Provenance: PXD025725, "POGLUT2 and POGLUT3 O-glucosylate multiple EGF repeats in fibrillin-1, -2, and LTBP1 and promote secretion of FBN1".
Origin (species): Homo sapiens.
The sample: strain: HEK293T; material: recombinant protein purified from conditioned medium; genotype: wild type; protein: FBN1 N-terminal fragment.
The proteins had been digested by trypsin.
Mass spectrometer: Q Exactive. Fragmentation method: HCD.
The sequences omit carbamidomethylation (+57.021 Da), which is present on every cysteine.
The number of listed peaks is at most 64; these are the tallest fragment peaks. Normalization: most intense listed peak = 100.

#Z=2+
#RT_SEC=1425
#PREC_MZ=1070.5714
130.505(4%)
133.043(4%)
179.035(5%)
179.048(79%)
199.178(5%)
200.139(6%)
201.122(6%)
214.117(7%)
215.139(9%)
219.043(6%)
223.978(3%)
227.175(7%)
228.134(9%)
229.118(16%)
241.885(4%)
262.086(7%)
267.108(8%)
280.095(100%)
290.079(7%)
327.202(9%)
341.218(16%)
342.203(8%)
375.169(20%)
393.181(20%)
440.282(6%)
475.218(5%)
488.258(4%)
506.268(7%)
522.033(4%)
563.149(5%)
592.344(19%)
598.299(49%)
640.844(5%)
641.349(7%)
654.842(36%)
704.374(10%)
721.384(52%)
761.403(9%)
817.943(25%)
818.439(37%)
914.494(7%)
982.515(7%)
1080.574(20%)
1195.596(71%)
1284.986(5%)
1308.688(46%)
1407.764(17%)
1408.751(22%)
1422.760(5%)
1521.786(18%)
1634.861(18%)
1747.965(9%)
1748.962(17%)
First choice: DLLLHEPYVDLVNLLLTC
Probability: 99%
Lower-ranked matches: none close
Modifications: only the fixed ones | Precursor mass error: -0.2 ppm | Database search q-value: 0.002 | From protein: Stanniocalcin-2 (STC2, O76061) | Taxon: Homo sapiens | Precursor neutral mass: 2139.128 Da | Cleavage: one end was not made by the enzyme
Annotated peaks: y1 (179.048), y2 (280.095), y3 (393.181), y4 (506.268), b2 (229.118), b3 (342.203), b5 (592.344), b6 (721.384), b7 (818.439), b9 (1080.574), b10 (1195.596), b10²⁺ (598.299), b11 (1308.688), b11²⁺ (654.842), b12 (1407.764), b12²⁺ (704.374), b13 (1521.786), b13²⁺ (761.403), b14 (1634.861), b14²⁺ (817.943), b15 (1747.965), y2-H2O (262.086), y3-H2O (375.169), y4-H2O (488.258), a2 (201.122), internal-LL-CO (199.178), internal-NL-CO (200.139), internal-VN (214.117), internal-LT (215.139), internal-LL (227.175), internal-NL (228.134), internal-HE (267.108), internal-LVN (327.202), internal-NLL (341.218), internal-PYVD (475.218), immonium C(cam) (133.043), b15 isotope (1748.962)